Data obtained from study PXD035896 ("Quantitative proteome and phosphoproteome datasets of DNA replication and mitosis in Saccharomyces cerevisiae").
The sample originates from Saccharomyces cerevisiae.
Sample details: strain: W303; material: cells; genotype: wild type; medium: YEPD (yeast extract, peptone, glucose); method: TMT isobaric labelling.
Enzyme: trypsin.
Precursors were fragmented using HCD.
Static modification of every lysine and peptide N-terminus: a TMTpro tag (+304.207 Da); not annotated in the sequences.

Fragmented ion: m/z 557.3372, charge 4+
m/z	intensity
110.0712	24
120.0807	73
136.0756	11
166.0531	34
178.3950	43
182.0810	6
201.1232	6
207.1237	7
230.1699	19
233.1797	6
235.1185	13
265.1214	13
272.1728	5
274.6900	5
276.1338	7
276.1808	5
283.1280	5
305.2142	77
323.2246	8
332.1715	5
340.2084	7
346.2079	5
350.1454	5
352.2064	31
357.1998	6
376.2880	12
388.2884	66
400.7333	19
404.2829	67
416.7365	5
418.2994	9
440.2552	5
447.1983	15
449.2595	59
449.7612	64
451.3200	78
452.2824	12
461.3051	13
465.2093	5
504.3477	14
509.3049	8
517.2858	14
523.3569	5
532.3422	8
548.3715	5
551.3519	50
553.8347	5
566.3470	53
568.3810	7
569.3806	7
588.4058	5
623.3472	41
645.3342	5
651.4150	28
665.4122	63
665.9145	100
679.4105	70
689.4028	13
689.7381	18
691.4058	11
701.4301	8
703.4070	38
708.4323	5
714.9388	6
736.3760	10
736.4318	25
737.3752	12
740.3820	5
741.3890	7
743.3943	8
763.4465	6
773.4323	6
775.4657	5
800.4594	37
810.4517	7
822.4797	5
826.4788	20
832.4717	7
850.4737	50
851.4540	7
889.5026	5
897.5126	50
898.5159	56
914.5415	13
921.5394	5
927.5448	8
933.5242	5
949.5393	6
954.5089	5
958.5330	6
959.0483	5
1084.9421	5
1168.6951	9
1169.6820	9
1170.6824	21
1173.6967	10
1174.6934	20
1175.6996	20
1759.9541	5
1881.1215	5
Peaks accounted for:
y1 +K 451.3200
y2 +D 566.3470
y3 +H 703.4070
y3++ 352.2064
y4 +P 800.4594
y4++ 400.7333
y5++ +P 449.2595
b1 +V 404.2829
b2 +F 551.3519
b3 +Q 679.4105
b4 +F 826.4788
b5 +A 897.5126
b6++ +K 665.4122
y5-H2O++ 440.2552
b9-NH3++ 822.4797
a1 376.2880
a2 523.3569
a3 651.4150
internal-PH-CO 207.1237
internal-PH 235.1185
internal-FQ 276.1338
internal-PPH 332.1715
internal-PHD 350.1454
internal-PPHD 447.1983
internal-AK 504.3477
imm H 110.0712
imm F 120.0807
whole tag 305.2142
y5++ iso1 449.7612
b6++ iso1 665.9145
b5 iso1 898.5159
Potential peptides:
1. VFQFAKPPHDK (confidence 99%)
PTMs: only the fixed ones
Precursor error: +2.4 ppm
Matched intensity: 60%
Bonds covered: 10 of 10
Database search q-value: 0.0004
Precursor neutral mass: 2225.320 Da
Order not fixed by the main ion series: none
Another precursor seems to contribute: FGNLNVM[Oxidation] (2+, m/z 557.80): y1 166.0531, y2 265.1214, b2 509.3049, b3 623.3472, b4 736.4318, b5 850.4737, b6 949.5393